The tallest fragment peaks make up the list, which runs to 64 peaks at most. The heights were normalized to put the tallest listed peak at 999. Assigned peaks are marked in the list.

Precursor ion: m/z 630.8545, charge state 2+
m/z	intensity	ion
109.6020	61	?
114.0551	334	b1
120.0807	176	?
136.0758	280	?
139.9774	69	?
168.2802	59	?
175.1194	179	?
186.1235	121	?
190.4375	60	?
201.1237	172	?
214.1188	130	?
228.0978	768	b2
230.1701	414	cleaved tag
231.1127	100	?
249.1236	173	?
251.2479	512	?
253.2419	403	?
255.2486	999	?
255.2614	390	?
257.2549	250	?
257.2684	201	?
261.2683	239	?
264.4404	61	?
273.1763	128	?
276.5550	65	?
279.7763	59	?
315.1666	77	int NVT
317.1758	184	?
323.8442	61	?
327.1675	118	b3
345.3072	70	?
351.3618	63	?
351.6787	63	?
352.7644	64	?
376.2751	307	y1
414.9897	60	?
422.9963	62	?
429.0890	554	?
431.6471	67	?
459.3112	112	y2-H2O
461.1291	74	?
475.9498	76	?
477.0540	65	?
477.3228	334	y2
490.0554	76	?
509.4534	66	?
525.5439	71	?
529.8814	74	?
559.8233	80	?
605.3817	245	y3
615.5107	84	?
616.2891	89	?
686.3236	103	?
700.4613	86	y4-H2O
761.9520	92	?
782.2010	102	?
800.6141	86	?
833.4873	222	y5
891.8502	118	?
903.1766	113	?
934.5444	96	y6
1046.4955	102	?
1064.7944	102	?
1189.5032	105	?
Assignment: [+42.0106]-ANVTDLQTK[+229.1629] 99%
Modifications: acetylation on the N-terminus and a TMT 6/10/11-plex tag on K9
Calculated mass: 1259.6924 Da
Explained intensity: 28%
Observed mass: 1259.694 Da

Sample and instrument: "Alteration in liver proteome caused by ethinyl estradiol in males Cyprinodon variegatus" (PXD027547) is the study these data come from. This one is from Cyprinodon variegatus. The study asks how the synthetic estrogen ethinyl estradiol changes the liver proteome of adult male sheepshead minnow. Fish were exposed to 100 ng/L ethinyl estradiol or a DMSO solvent control for 7 days. Five pools per treatment, each of three fish, were labelled in one TMT10-plex set and split into 8 fractions. The sample: run type: fraction series; material: liver; sex: male; TMT mix: 5 ethinyl estradiol 100 ng/L pools and 5 solvent control (DMSO) pools; time: 7 days exposure. Digestion protease: trypsin. The mass spectrometer was LTQ Orbitrap Elite.